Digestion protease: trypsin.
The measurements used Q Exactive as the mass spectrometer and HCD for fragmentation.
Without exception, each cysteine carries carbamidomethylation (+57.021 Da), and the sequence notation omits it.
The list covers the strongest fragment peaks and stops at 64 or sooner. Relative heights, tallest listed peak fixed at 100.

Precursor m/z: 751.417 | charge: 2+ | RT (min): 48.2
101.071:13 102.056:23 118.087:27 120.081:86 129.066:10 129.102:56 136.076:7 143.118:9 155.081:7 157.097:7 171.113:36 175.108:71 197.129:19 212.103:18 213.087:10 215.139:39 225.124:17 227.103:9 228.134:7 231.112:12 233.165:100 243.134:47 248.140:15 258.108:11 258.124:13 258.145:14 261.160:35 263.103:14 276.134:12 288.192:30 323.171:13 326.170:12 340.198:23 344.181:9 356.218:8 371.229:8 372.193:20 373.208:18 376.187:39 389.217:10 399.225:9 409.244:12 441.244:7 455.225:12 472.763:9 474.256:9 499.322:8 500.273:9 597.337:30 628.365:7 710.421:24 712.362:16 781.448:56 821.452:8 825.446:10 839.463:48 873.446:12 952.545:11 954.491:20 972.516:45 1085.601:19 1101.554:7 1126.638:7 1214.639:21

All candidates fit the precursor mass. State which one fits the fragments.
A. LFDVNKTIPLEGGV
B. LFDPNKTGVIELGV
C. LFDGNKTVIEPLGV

Answer: B

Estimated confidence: 99%
Fragment annotation: y1 +V = 118.087, y2 +G = 175.108, y3 +L = 288.192, y11 = 1126.638, b2 +LF = 261.160, b3 +D = 376.187, b8 = 873.446, b9 +V = 972.516, b10 +I = 1085.601, b11 +E = 1214.639, y2-H2O = 157.097, y4-H2O = 399.225, b4-H2O = 455.225, a2 = 233.165, TGV internal = 258.145, PNK internal = 340.198, IEL internal = 356.218, TGVI internal = 371.229, PNKT internal = 441.244, PNKTGV internal = 597.337, imm E = 102.056, imm F = 120.081